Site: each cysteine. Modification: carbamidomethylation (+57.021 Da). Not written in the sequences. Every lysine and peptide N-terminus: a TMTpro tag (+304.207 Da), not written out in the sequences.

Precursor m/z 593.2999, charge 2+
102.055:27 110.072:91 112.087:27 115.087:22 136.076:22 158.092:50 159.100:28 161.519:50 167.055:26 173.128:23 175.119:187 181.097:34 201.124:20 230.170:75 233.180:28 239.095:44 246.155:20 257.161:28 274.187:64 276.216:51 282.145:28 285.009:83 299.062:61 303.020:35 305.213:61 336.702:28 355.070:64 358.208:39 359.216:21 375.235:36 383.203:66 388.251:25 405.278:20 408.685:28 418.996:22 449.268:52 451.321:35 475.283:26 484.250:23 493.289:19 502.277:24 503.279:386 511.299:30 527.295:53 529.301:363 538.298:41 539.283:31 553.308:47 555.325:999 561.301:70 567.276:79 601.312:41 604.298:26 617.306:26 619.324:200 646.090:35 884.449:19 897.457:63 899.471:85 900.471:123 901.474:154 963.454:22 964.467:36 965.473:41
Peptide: M(ox)DPM(ox)TVR (98%)
Modifications: oxidation on M1 and oxidation on M4
Matched intensity: 49%
Backbone bonds with an ion: 4 of 6
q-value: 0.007
From protein: G protein-regulated inducer of neurite outgrowth 1 (GPRIN1, Q7Z2K8)
Location: 201-207
Species: Homo sapiens
Precursor neutral mass: 1184.585 Da
Explained peaks:
- 175.119: y1 +R
- 274.187: y2 +V
- 375.235: y3 +T
- 619.324: y5 +PM(ox)
- 567.276: b2 +M(ox)D
- 158.092: y1-NH3
- 257.161: y2-NH3
- 358.208: y3-NH3
- 555.325: y5-CH4SO
- 601.312: y5-H2O
- 503.279: b2-CH4SO
- 539.283: a2
- 561.301: prec-CH4SO²⁺
- 112.087: immonium R-NH3
- 305.213: tag ion

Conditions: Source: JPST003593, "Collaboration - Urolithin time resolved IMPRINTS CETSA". Material from Homo sapiens was analysed. Recorded for this sample: strain: HEK293; material: cells; fraction: 8. The sample was digested using trypsin. Which instrument and fragmentation? Q Exactive and HCD.